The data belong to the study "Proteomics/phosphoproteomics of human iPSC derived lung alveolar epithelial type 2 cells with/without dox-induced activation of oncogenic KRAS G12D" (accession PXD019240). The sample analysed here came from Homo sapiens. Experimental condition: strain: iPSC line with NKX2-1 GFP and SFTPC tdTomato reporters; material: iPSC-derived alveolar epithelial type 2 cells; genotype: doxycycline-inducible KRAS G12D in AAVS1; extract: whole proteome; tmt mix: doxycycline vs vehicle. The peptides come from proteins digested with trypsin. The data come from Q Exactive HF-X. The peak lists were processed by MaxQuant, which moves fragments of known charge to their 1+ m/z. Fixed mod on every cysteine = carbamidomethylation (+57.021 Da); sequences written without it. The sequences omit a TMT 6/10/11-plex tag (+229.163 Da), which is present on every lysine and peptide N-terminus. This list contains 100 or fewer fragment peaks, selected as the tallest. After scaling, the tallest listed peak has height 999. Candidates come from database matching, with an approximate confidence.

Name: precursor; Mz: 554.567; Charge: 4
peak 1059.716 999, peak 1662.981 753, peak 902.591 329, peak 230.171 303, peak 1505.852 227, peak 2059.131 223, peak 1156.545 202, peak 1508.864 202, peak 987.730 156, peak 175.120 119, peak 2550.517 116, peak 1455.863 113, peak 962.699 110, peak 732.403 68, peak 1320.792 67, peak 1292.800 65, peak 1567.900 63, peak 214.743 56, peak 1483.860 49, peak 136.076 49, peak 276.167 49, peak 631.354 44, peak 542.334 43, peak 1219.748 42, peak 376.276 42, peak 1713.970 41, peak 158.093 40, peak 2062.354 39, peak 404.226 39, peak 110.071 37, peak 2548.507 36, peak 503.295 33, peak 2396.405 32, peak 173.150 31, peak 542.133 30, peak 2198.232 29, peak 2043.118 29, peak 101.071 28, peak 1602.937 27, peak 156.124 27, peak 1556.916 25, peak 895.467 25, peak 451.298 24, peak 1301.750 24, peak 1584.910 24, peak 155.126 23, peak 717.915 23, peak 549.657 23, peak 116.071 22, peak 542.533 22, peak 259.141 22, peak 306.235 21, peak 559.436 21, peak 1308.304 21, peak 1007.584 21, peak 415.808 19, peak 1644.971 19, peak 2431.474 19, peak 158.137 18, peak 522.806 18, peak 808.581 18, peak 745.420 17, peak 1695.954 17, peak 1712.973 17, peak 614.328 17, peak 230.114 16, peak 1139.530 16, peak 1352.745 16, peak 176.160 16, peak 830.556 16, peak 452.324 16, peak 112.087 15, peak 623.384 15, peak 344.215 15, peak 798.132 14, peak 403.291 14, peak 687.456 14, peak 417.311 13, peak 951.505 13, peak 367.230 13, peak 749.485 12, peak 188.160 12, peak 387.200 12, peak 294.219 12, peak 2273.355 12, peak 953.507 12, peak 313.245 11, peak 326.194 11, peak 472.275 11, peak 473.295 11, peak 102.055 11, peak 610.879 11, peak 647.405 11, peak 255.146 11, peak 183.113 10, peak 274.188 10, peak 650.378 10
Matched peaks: y1 175.12; y2 276.17; y3 404.23; y4 503.30; y5 631.35; y6 732.40; y7 895.47; y9 1156.55; b1++ 294.22; b3 1059.72; b4 1219.75; b5 1320.79; b6 1483.86; b7 1584.91; b8 1712.97; y1-NH3 158.09; y2-NH3 259.14; y3-NH3 387.20; y5-NH3 614.33; b8-NH3 1695.95; a1 559.44; a5 1292.80; a6 1455.86; a7 1556.92; immonium Q 101.07; immonium R-NH3 112.09; immonium Y 136.08; intact tag 230.17
Best candidate: KKN[Deamidated]CTYTQVQTR
Estimated probability: 0.99
Chemical formula: C87[13C]12H166N23[15N]3O28S | Explained intensity: 43% | Cleavages seen: 10 of 11 | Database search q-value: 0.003 | Observed mass: 2214.239 Da